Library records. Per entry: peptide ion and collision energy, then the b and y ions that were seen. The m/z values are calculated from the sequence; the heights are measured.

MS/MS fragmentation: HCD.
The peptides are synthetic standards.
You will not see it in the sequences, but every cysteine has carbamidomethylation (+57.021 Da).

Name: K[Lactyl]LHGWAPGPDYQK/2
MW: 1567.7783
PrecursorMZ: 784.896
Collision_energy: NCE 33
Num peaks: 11
147.113 36 y1
275.171 13 y2
314.207 12 b2
438.235 21 y3
451.266 48 b3
628.296 31 y11++
694.367 21 b5
765.404 75 b6
804.389 100 y7
875.426 23 y8
1118.526 21 y10

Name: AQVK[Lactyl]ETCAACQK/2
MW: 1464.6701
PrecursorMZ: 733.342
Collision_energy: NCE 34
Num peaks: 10
147.113 4 y1
200.103 100 b2
275.171 7 y2
299.171 19 b3
445.208 1 b7++
499.287 6 b4
628.330 2 b5
729.378 1 b6
889.408 2 b7
1319.572 1 b11

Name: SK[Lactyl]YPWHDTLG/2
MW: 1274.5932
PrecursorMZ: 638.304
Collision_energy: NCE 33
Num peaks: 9
189.123 5 y2
288.155 100 b2
413.198 4 y7++
451.219 29 b3
542.257 30 y5
728.336 8 y6
825.389 30 y7
988.452 28 y8
1087.484 7 b8

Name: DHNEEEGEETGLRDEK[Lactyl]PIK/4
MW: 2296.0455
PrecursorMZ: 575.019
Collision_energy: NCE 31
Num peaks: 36
147.113 39 y1
179.128 2 y3++
184.072 1 b3++
248.593 3 b4++
253.093 45 b2
260.197 10 y2
313.114 7 b5++
357.250 39 y3
367.136 24 b3
377.636 4 b6++
410.235 5 y10+++
470.668 1 b8++
479.272 9 y7++
496.179 56 b4
535.189 1 b9++
535.814 6 y8++
557.366 12 y4
558.284 17 y14+++
564.325 54 y9++
601.299 2 y15+++
614.223 1 b11++
614.848 73 y10++
625.221 57 b5
644.313 2 y16+++
679.370 100 y11++
686.408 9 y5
743.891 27 y12++
754.264 33 b6
772.402 94 y13++
811.285 18 b7
836.923 13 y14++
870.851 2 b15++
901.444 1 y15++
940.328 19 b8
1069.370 1 b9
1228.690 2 y10

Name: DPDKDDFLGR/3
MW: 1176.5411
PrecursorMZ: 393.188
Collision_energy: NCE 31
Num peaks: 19
175.119 100 y1
213.087 13 b2
232.140 97 y2
304.164 3 y5++
328.114 4 b3
343.635 2 b6++
345.224 81 y3
425.725 6 y7++
456.209 3 b4
483.238 15 y8++
492.293 11 y4
531.764 13 y9++
571.236 11 b5
607.320 8 y5
686.263 13 b6
722.347 22 y6
833.331 7 b7
850.442 1 y7
965.469 2 y8

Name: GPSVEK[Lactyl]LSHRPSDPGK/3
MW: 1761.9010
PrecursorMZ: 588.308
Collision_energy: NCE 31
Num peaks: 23
147.113 57 y1
155.081 26 b2
204.134 15 y2
242.114 17 b3
301.187 100 y3
447.233 1 y8++
470.225 8 b5
504.261 1 b9++
582.312 6 b10++
600.299 6 y6
647.349 8 y11++
674.354 1 b12++
711.870 10 y12++
731.868 46 b13++
756.400 5 y7
761.405 9 y13++
783.425 1 b7
804.921 12 y14++
980.491 4 y9
1007.516 3 b9
1093.575 8 y10
1163.617 1 b10
1293.691 1 y11

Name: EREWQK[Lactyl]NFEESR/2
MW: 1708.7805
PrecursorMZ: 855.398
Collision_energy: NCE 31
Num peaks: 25
175.119 55 y1
262.151 100 y2
286.151 11 b2
391.194 17 y3
415.194 5 b3
520.236 1 y4
522.249 1 b7++
555.265 6 y8++
595.783 2 b8++
601.273 4 b4
648.304 9 y9++
667.305 8 y5
768.342 1 b11++
781.348 19 y6
790.876 66 y11++
929.448 2 b6
981.464 14 y7
1043.490 1 b7
1109.522 12 y8
1190.559 2 b8
1295.601 13 y9
1319.601 13 b9
1424.644 8 y10
1448.644 39 b10
1535.676 1 b11

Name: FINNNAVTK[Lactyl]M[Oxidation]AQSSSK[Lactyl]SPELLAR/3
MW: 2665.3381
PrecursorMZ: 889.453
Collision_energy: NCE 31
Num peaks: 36
175.119 100 y1
246.156 9 y2
261.160 15 b2
349.713 4 y6++
359.240 25 y3
375.203 8 b3
472.324 8 y4
489.246 3 b4
493.287 1 y8++
536.803 1 y9++
537.783 2 b9++
601.367 4 y5
603.289 7 b5
611.300 2 b10++
646.819 1 b11++
674.326 8 b6
698.420 37 y6
710.848 1 b12++
723.383 1 y13++
754.364 5 b13++
773.394 11 b7
785.452 36 y7
874.442 3 b8
984.970 1 b17++
985.568 15 y8
1033.497 3 b18++
1072.600 10 y9
1074.558 11 b9
1146.579 1 y20++
1159.632 16 y10
1221.593 1 b10
1246.664 21 y11
1374.722 12 y12
1420.689 2 b12
1592.795 1 y14
1681.785 1 b15

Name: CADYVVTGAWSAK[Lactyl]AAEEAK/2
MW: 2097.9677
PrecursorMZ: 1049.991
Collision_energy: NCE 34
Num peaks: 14
147.113 25 y1
218.150 19 y2
476.235 30 y4
547.272 66 y5
618.309 78 y6
818.425 44 y7
889.463 25 y8
976.495 45 y9
1162.574 66 y10
1233.611 27 y11
1290.632 76 y12
1391.680 100 y13
1490.749 88 y14
1589.817 29 y15

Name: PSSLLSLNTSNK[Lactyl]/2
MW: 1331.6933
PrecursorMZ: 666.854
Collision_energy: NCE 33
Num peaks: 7
185.092 13 b2
219.134 71 y1
272.124 100 b3
385.208 28 b4
498.292 84 b5
585.324 49 b6
698.408 23 b7